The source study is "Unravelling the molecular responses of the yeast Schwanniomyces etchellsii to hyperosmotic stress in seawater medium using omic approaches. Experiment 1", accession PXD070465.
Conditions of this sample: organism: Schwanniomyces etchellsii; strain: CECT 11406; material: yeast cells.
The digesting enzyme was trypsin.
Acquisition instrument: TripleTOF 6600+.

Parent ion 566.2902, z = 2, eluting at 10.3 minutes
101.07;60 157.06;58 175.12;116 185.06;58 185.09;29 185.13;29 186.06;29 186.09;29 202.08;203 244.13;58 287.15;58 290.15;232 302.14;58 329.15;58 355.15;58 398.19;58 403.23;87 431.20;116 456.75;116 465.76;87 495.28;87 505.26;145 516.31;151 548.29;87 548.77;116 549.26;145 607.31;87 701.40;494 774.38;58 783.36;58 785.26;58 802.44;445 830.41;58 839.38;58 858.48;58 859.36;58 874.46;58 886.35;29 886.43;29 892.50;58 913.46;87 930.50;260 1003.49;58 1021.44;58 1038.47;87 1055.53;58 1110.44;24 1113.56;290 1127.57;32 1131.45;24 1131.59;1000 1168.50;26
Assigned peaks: y6 at 701.40; y7 at 802.44; y8 at 930.50; y2 at 290.15; b2 at 202.08; y4 at 516.31; y1 at 175.12; y8-H2O++ at 456.75; y3 at 403.23; y8++ at 465.76; y8-NH3 at 913.46; b2-NH3 at 185.06
Plausible peptides:
* SNQTGQLLDR, probability 99%
Molecular formula: C45H78N16O18
Calculated mass: 1130.5680 Da
Explained intensity: 39%
Cleavages seen: 7 of 9
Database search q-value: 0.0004